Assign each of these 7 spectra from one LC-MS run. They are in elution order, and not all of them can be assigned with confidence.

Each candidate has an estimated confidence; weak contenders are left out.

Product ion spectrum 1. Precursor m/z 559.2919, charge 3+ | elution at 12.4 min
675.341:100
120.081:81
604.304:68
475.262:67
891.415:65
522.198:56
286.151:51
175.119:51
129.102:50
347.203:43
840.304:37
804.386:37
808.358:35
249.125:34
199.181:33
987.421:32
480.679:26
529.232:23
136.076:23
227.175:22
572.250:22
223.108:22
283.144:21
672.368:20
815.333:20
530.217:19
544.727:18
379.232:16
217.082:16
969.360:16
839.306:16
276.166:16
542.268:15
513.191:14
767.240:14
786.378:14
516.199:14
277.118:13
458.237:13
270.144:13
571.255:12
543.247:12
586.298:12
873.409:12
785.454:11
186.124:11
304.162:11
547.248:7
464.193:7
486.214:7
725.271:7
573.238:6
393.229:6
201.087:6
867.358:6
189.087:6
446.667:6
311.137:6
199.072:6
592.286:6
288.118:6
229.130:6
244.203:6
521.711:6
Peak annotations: 675.341 is y6; 604.304 is y5; 475.262 is y4; 891.415 is y8; 175.119 is y1; 347.203 is y3; 804.386 is y7; 672.368 is b5; 276.166 is y2; 786.378 is y7-H2O; 458.237 is y4-NH3; 270.144 is b2-NH3; 586.298 is y5-H2O; 873.409 is y8-H2O; 785.454 is b6; 393.229 is b6++; 288.118 is int(SEA); 229.130 is y4-H2O++
Peptide call: TK[+57.0215]KQELSEAEQATR, 45%; alternatively TKK[+57.0215]QELSEAEQATR, 25%
Positional isomers that this scan does not fully resolve.

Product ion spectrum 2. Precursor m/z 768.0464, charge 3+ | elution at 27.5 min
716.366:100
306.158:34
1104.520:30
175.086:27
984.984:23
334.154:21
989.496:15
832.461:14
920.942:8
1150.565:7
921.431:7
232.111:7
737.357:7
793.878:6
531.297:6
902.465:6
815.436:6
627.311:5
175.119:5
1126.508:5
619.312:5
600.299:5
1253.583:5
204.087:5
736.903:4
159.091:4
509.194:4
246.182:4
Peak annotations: 716.366 is y7; 306.158 is a2; 1104.520 is y11; 984.984 is y18++; 334.154 is b2; 989.496 is y10; 920.942 is y17++; 793.878 is b13++; 902.465 is y9; 815.436 is y8; 175.119 is y1; 619.312 is y6; 159.091 is imm W
Peptide call: FWKDNLQ[+0.9840]HKDSSVPNTGTAR, 50%; alternatively FWKDN[+0.9840]LQHKDSSVPNTGTAR, 35%
Positional isomers that this scan does not fully resolve.

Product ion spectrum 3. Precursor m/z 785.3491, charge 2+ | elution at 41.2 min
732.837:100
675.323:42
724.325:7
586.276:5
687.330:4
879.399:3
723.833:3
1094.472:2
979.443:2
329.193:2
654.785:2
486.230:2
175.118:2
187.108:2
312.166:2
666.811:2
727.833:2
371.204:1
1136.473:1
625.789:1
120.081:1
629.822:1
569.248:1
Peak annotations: no assignments
Peptide call: GKEDVHC[+57.0215]YSMQSK as its M+1 isotope, 40%

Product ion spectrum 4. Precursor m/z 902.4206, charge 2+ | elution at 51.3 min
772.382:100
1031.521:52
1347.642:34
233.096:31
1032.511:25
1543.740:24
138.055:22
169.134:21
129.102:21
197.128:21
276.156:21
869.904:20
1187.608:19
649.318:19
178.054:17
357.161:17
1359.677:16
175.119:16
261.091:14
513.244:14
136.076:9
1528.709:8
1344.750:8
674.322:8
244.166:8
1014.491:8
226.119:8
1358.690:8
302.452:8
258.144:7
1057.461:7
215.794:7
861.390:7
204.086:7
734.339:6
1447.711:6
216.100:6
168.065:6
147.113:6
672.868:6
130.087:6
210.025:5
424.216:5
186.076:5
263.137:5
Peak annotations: no assignments
Peptide call: none found

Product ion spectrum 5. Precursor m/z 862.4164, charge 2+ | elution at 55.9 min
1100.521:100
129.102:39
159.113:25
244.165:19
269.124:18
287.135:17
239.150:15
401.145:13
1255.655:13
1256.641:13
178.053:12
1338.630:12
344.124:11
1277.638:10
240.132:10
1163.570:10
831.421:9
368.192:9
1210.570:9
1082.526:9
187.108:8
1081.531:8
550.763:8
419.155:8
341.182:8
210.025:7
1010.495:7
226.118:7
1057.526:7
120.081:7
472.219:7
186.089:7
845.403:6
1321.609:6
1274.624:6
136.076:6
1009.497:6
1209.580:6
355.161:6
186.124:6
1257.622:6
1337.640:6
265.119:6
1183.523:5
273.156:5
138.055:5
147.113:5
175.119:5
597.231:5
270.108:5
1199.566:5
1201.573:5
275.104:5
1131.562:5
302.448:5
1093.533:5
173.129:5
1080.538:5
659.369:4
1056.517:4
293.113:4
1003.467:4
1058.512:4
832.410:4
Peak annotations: 129.102 is y1-H2O; 244.165 is y2; 269.124 is b3-H2O; 287.135 is b3; 1338.630 is y11; 368.192 is b4-H2O; 1010.495 is y8 13C; 120.081 is imm F; 186.089 is b2; 1321.609 is y11-NH3; 1274.624 is y11-CH4SO; 1009.497 is y8; 1209.580 is y10; 147.113 is y1; 270.108 is b3-NH3; 1080.538 is y9
Peptide call: ANTVQ[+0.9840]EATFQM[+15.9949]ELPK, 45%; alternatively ANTVQEATFQM[+15.9949]ELPK as its M+1 isotope, 25%; alternatively ANTVQEATFQ[+0.9840]M[+15.9949]ELPK, 20%

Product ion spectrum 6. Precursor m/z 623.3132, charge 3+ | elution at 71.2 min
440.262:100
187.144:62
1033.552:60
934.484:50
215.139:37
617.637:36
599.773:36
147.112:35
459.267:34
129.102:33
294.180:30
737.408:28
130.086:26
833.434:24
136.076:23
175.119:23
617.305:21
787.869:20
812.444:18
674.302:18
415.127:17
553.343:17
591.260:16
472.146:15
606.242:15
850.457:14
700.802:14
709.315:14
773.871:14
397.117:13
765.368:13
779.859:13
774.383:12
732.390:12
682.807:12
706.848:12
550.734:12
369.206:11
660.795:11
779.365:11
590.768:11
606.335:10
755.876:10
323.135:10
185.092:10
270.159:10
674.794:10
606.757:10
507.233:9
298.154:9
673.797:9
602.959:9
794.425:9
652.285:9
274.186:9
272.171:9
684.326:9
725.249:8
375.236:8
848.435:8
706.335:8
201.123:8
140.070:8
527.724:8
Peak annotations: no assignments
Peptide call: unknown

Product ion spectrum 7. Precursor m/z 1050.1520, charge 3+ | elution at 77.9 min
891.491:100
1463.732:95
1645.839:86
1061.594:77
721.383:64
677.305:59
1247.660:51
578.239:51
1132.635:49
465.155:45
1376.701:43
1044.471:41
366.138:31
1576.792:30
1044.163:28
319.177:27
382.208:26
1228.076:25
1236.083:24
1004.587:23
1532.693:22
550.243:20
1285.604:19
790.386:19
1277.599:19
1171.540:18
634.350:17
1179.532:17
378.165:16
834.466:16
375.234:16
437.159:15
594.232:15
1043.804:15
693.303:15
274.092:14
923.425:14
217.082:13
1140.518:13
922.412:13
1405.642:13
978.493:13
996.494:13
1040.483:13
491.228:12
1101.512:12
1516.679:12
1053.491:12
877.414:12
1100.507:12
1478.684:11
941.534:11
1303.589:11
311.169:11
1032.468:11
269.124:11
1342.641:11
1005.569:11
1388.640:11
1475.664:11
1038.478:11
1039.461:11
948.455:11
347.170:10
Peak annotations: 677.305 is y12++; 1236.083 is y23-H2O++; 1171.540 is y22++; 1101.512 is b22-H2O++; 1032.468 is y20-H2O++; 948.455 is y18++
Peptide call: DPSSRNFIM[+15.9949]EGGAMVLADGGVVC[+57.0215]IDEFDK as its M+3 isotope, 25%; alternatively LARGESYTC[+57.0215]GYKPFRC[+57.0215]EVC[+57.0215]NYSTTTK, 10%
The evidence is split between these peptides.

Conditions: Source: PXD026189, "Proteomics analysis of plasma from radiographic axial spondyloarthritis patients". Sample source (organism): Homo sapiens. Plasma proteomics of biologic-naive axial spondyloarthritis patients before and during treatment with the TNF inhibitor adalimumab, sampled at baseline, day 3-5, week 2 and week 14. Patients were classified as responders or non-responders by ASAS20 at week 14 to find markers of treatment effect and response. The peptides come from proteins digested with trypsin. Instrument for these spectra: Q Exactive HF.